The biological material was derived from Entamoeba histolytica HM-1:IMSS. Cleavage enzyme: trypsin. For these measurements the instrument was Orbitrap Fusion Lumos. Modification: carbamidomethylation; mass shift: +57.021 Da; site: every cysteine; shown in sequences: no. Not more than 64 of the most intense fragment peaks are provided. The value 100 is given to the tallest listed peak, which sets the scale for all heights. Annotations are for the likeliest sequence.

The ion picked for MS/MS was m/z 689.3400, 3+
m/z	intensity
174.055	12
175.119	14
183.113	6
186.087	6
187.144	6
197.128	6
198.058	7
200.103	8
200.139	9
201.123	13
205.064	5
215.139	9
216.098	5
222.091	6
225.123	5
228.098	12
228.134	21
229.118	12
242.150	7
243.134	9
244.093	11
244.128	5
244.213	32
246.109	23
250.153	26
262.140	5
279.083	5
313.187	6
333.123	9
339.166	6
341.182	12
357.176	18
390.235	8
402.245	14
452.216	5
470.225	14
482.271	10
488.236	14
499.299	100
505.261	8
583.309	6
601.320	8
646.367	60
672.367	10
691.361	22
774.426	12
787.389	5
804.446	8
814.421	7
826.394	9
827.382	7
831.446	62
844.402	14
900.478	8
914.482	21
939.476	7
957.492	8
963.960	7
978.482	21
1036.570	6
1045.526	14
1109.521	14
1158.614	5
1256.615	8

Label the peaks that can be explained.
- 175.119: y1 +R
- 402.245: y4 +GGI
- 499.299: y5 +P
- 250.153: y5²⁺
- 646.367: y6 +F
- 774.426: y7 +Q
- 831.446: y8 +G
- 978.482: y9 +M[Oxidation]
- 1109.521: y10 +M
- 246.109: b3 +SGT
- 488.236: b5 +LE
- 601.320: b6 +I
- 844.402: b8 +NE
- 957.492: b9 +L
- 482.271: y5-NH3
- 814.421: y8-NH3
- 914.482: y9-CH4SO
- 1045.526: y10-CH4SO
- 1158.614: y11-CH4SO
- 228.098: b3-H2O
- 341.182: b4-H2O
- 470.225: b5-H2O
- 583.309: b6-H2O
- 826.394: b8-H2O
- 827.382: b8-NH3
- 939.476: b9-H2O
- 186.087: int(GQ)
- 187.144: int(TL-CO)
- 197.128: int(TL-H2O)
- 200.139: int(IN-CO)
- 205.064: int(M[Oxidation]G)
- 215.139: int(TL)
- 216.098: int(NE-CO)
- 225.123: int(LE-H2O)
- 228.134: int(IN)
- 243.134: int(LE)
- 244.093: int(NE)
- 279.083: int(MM[Oxidation])
- 333.123: int(M[Oxidation]GQ)
- 339.166: int(EIN-H2O)
- 357.176: int(EIN)

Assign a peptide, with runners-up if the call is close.
SGTLEINELMM[Oxidation]GQFPGGIR [0.98]

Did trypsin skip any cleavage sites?
No missed sites.